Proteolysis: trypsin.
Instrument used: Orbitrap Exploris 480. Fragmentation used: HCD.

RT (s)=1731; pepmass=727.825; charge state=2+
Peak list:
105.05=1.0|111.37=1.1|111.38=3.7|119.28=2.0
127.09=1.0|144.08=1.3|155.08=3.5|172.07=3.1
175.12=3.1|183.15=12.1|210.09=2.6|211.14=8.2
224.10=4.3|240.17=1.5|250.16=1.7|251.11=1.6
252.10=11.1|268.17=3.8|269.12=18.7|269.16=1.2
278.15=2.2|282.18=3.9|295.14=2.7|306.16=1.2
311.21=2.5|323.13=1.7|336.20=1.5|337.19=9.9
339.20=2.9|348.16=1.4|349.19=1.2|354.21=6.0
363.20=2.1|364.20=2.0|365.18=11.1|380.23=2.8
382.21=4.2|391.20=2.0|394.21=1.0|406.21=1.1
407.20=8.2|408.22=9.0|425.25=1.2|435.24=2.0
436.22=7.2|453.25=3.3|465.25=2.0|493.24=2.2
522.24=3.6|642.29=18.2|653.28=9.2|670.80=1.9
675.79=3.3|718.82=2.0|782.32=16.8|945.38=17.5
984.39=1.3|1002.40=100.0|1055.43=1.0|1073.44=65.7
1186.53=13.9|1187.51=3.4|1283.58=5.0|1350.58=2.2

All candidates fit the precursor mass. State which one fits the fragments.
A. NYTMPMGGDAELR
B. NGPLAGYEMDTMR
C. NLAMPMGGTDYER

B
Series b and y, matched ions: 2 for A, 17 for B and 2 for C.

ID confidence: 99%
Annotated peaks: 127.09 (internal-GP-CO); 144.08 (a2); 155.08 (internal-GP); 172.07 (b2); 175.12 (y1); 183.15 (internal-PL-CO); 211.14 (internal-PL); 251.11 (b3-H2O); 252.10 (b3-NH3); 268.17 (internal-GPL); 269.12 (b3); 282.18 (internal-PLA); 306.16 (y2); 339.20 (internal-GPLA); 354.21 (a4); 364.20 (b4-H2O); 365.18 (b4-NH3); 382.21 (b4); 407.20 (y3); 425.25 (a5); 435.24 (b5-H2O); 436.22 (b5-NH3); 453.25 (b5); 493.24 (b6-NH3); 522.24 (y4); 642.29 (y11++); 653.28 (y5); 670.80 (y12++); 718.82 (p-H2O++); 782.32 (y6); 945.38 (y7); 984.39 (y8-H2O); 1002.40 (y8); 1055.43 (y9-H2O); 1073.44 (y9); 1186.53 (y10); 1283.58 (y11)